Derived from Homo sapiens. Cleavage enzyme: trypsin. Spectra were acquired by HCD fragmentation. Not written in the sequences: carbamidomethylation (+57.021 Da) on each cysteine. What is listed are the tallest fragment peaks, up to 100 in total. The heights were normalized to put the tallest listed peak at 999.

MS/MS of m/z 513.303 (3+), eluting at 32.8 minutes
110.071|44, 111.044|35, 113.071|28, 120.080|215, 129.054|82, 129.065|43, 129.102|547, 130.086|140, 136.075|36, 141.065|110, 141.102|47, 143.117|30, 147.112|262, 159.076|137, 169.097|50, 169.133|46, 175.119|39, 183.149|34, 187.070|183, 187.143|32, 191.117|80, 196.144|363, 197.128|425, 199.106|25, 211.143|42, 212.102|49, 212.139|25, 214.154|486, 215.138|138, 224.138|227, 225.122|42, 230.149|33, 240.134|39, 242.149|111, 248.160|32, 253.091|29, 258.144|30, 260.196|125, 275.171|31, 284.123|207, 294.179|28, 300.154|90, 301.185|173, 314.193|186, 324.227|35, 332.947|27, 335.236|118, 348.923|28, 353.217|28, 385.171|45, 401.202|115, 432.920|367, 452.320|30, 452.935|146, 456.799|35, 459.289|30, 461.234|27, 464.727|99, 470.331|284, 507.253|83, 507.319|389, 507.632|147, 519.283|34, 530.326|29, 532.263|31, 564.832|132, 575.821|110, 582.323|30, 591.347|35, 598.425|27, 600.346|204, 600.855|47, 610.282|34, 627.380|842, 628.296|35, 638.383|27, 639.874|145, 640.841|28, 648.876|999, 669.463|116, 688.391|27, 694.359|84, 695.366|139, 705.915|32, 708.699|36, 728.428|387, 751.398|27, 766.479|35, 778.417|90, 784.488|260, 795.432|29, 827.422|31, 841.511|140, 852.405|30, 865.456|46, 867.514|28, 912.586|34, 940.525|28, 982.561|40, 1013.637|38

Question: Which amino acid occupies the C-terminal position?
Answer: It is lysine (K).

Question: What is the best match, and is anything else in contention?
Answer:
  QLPADTKDAKPLLK: 0.99

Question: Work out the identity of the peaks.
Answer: y1 147.11 | y2 260.20 | y3(2+) 187.14 | y4 470.33 | y5 598.43 | y6 669.46 | y6(2+) 335.24 | y7 784.49 | y8 912.59 | y8(2+) 456.80 | y9 1013.64 | y9(2+) 507.32 | y10(2+) 564.83 | y11(2+) 600.35 | y12(2+) 648.88 | y12(3+) 432.92 | b2 242.15 | y1-H2O 129.10 | y1-NH3 130.09 | y4-H2O 452.32 | y7-H2O 766.48 | y11-H2O(2+) 591.35 | y12-H2O(2+) 639.87 | b2-H2O 224.14 | b2-NH3 225.12 | b5-H2O 507.25 | b8-NH3 852.41 | a2 214.15 | PAD internal 284.12 | PLL internal 324.23 | PADT internal 385.17